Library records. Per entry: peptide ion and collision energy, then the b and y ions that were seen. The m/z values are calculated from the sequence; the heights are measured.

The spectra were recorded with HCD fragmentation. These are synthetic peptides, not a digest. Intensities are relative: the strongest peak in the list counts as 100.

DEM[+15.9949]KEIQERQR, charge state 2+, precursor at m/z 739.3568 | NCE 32
175.119,"41" y1
245.077,"13" b2
303.178,"19" y2
392.112,"7" b3
415.236,"13" y6++
459.279,"35" y3
479.757,"7" y7++
520.207,"6" b4
543.804,"19" y8++
617.322,"26" y9++
649.250,"13" b5
681.843,"100" y10++
716.380,"6" y5
829.464,"22" y6
958.506,"7" y7
1019.435,"6" b8

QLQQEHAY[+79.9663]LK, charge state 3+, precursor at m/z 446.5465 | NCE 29
147.113,"57" y1
242.150,"7" b2
260.197,"24" y2
356.165,"41" y5++
420.686,"20" y6++
503.227,"41" y3
548.745,"7" y8++
574.264,"100" y4
596.263,"8" b9++
605.287,"8" y9++
711.323,"45" y5
840.365,"9" y6

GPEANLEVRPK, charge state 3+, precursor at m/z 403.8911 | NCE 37
147.113,"6" y1
155.081,"54" b2
244.166,"27" y2
250.171,"5" y4++
284.124,"11" b3
355.161,"4" b4
371.235,"27" y6++
400.267,"26" y3
469.204,"3" b5
499.335,"100" y4
628.378,"64" y5
741.462,"19" y6
855.505,"9" y7
926.542,"2" y8

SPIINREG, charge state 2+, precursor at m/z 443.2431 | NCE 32
185.092,"21" b2
298.176,"8" b3
361.183,"3" y3
399.727,"20" y7++
475.226,"34" y4
588.310,"100" y5
701.394,"70" y6
798.447,"7" y7

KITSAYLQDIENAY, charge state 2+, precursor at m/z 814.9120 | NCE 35
182.081,"100" y1
242.186,"16" b2
253.118,"66" y2
343.234,"19" b3
367.161,"14" y3
389.229,"7" b7++
430.266,"8" b4
453.258,"7" b8++
496.204,"3" y4
501.303,"36" b5
510.772,"21" b9++
664.366,"60" b6
724.375,"23" b13++
777.451,"51" b7
905.509,"26" b8
1020.536,"92" b9
1133.620,"19" b10
1262.663,"14" b11
1376.706,"3" b12

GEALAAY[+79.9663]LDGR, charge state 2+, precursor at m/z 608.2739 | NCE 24
175.119,"1" y1
187.071,"13" b2
232.140,"8" y2
258.108,"53" b3
347.167,"5" y3
371.193,"17" b4
387.663,"2" y6++
423.181,"10" y7++
442.230,"13" b5
460.251,"8" y4
479.723,"16" y8++
513.267,"6" b6
515.242,"11" y9++
579.763,"2" y10++
703.281,"24" y5
756.296,"4" b7
774.318,"60" y6
845.355,"100" y7
958.439,"14" y8
984.407,"2" b9
1029.476,"7" y9

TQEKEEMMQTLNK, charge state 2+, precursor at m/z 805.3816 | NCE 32
147.113,"21" y1
230.114,"100" b2
261.156,"83" y2
359.156,"28" b3
374.240,"24" y3
475.287,"28" y4
487.251,"7" b4
568.242,"7" b9++
603.346,"17" y5
616.294,"24" b5
618.765,"7" b10++
626.307,"17" y10++
690.828,"17" y11++
734.387,"17" y6
745.336,"10" b6
865.427,"24" y7
876.377,"17" b7
994.470,"28" y8
1007.417,"17" b8
1123.512,"52" y9
1135.476,"7" b9
1236.524,"7" b10
1251.607,"28" y10
1380.650,"31" y11

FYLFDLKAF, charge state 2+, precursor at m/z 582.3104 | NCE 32
166.086,"14" y1
237.123,"7" y2
311.139,"100" b2
365.218,"41" y3
424.223,"12" b3
478.302,"25" y4
593.329,"22" y5
686.318,"2" b5
740.398,"42" y6
799.403,"1" b6
853.482,"43" y7
998.535,"3" b8
1016.545,"9" y8

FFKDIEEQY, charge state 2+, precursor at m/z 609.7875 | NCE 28
182.081,"100" y1
295.144,"26" b2
310.140,"30" y2
390.700,"10" b6++
423.239,"6" b3
439.182,"5" y3
455.221,"42" b7++
519.251,"18" b8++
538.266,"23" b4
568.225,"3" y4
651.350,"28" b5
681.309,"2" y5
780.393,"43" b6
796.336,"3" y6
909.435,"39" b7
924.431,"27" y7
1037.494,"26" b8
1071.499,"7" y8

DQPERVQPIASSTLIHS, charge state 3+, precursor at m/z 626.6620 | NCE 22
106.050,"3" y1
243.109,"4" y2
244.093,"41" b2
356.193,"1" y3
427.212,"13" b7++
475.738,"8" b8++
513.285,"17" y10++
532.280,"8" b9++
567.799,"8" b10++
570.325,"3" y5
577.314,"1" y11++
611.315,"3" b11++
657.357,"4" y6
725.358,"3" b6
744.389,"11" y7
769.420,"1" y14++
815.426,"20" y8
817.947,"100" y15++
818.439,"87" b15++
853.416,"12" b7
1025.563,"8" y10

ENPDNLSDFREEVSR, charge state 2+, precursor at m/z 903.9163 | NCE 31
175.119,"21" y1
244.093,"8" b2
262.151,"5" y2
361.219,"13" y3
461.741,"43" y7++
490.262,"8" y4
619.305,"11" y5
676.334,"100" y11++
782.374,"24" y13++
839.395,"24" y14++
885.358,"4" b8
922.474,"22" y7
1632.714,"5" b14